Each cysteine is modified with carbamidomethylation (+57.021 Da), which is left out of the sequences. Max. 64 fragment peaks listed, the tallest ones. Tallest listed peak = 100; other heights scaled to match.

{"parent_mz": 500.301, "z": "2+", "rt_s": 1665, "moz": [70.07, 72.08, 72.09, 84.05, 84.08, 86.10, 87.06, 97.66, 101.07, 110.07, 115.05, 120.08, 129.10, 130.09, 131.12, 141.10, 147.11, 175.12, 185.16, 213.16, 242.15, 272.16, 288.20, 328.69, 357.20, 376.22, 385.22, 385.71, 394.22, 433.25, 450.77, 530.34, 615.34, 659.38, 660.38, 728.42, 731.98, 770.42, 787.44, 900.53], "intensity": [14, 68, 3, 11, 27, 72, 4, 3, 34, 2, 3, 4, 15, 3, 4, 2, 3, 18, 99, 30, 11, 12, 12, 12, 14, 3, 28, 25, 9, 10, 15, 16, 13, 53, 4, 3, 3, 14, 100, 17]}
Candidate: VLQEK(gg)LR, 99%
Modified residues: a diglycine remnant of ubiquitin on K5
Chemical formula: C43H78N14O13
Monoisotopic mass: 998.5873 Da
Explained intensity: 80%
From protein: E3 ubiquitin-protein ligase MYLIP (Mylip, Q8BM54)
Protein positions: 373-379
Precursor neutral mass: 998.587 Da
Order taken from the database: none
Peaks accounted for: y5 at 787.44, a2 at 185.16, immonium L/I at 86.10, immonium V at 72.08, y4 at 659.38, immonium Q at 101.07, b2 at 213.16, y5-H2O++ at 385.22, y5-NH3++ at 385.71, y1 at 175.12, y6 at 900.53, y3 at 530.34, y6++ at 450.77, y5-NH3 at 770.42, y2 at 288.20, LQ internal at 242.15, immonium E-H2O at 84.05, y5++ at 394.22

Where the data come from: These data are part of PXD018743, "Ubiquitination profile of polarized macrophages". Derived from Mus musculus. Sample details: material: macrophages; treatment: interleukin-4; extract: K-ε-GG ubiquitin remnant peptide enrichment. The digest was prepared with trypsin. Spectra were recorded on Q Exactive using HCD fragmentation.